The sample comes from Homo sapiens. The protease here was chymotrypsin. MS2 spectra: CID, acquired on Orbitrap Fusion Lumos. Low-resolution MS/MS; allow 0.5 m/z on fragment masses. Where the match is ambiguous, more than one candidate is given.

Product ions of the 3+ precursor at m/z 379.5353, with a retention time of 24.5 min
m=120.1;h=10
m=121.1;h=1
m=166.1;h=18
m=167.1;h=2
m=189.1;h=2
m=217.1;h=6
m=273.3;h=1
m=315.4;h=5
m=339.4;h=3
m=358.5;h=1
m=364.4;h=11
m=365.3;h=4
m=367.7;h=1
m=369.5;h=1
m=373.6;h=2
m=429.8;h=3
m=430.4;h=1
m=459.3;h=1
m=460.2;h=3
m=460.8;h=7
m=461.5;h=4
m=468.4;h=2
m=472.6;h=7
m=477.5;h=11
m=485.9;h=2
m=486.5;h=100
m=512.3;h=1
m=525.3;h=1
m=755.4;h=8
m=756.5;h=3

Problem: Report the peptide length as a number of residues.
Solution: Its length is 9 residues.

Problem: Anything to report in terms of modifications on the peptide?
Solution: No, nothing to report.

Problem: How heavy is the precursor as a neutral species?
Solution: Neutral mass = 3 × (m/z − 1.00728) = 1135.584 Da.

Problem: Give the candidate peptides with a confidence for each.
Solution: SEKDLRELF
Confidence: near certain, 99%

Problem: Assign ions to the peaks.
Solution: 120.1 immonium F; 166.1 y1; 189.1 a2; 217.1 b2; 339.4 y5(2+); 429.8 b7(2+); 460.2 b4; 460.8 y7(2+); 477.5 b8-18(2+); 486.5 b8(2+)

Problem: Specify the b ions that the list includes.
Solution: b2, b4, b7 and b8.

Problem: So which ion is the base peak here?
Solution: At m/z 486.5: b8(2+), corresponding to the first 8 residues (SEKDLREL), charge 2+.

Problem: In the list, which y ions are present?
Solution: y1, y5 and y7.